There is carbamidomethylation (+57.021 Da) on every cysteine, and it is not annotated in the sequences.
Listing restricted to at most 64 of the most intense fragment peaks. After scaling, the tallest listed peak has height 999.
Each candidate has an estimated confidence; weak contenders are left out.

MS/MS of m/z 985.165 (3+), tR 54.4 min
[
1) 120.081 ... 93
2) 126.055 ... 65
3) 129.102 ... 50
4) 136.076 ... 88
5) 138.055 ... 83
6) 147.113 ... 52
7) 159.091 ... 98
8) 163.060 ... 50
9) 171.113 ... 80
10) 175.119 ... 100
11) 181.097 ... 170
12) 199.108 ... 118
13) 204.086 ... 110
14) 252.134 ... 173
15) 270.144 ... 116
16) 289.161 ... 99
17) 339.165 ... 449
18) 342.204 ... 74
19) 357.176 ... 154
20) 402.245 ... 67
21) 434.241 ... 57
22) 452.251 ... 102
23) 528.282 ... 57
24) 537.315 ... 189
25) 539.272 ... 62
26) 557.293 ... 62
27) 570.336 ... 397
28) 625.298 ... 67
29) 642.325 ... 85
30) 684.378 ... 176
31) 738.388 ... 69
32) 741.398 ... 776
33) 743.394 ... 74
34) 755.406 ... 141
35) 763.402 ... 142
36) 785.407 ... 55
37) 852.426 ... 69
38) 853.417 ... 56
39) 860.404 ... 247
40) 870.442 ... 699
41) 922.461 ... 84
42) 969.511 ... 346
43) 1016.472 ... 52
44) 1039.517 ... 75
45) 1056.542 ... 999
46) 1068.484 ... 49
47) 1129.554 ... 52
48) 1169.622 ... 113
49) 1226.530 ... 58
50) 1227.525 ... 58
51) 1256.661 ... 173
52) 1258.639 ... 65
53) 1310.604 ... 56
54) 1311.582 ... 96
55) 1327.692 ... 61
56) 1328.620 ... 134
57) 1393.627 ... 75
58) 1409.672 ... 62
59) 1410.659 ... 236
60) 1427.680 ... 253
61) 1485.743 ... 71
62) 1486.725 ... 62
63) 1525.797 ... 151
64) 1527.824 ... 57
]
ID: LDLWNLNNDTEVPTASISVEGNPALNR with an M+1 precursor (confidence 0.90)
Mods: none
Molecular formula: C127H202N36O45
Calculated mass: 2951.4625 Da
Backbone bonds with an ion: 18 of 26
Measured neutral mass: 2952.473 Da (M+1 peak)
Assigned peaks: immonium W at 159.091, int PT-CO at 171.113, y1 at 175.119, int PT-H2O at 181.097, int PT at 199.108, int PTA-H2O at 252.134, int PTA at 270.144, y2 at 289.161, b3 at 342.204, int PTAS at 357.176, y3 at 402.245, b4 at 528.282, int PTASIS at 557.293, y5 at 570.336, b5-NH3 at 625.298, b5 at 642.325, y6 at 684.378, b6-NH3 at 738.388, y7 at 741.398, b6 at 755.406, y15++ at 763.402, b7-NH3 at 852.426, y8-NH3 at 853.417, y8 at 870.442, y9 at 969.511, y10-NH3 at 1039.517, y10 at 1056.542, y11 at 1169.622, y12 at 1256.661, b11-H2O at 1310.604, b11-NH3 at 1311.582, y13 at 1327.692, b11 at 1328.620, b12-H2O at 1409.672, b12-NH3 at 1410.659, b12 at 1427.680, y15 at 1525.797

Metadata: The sample was obtained from Homo sapiens. Digestion enzyme: trypsin. Ion dissociation was performed by HCD.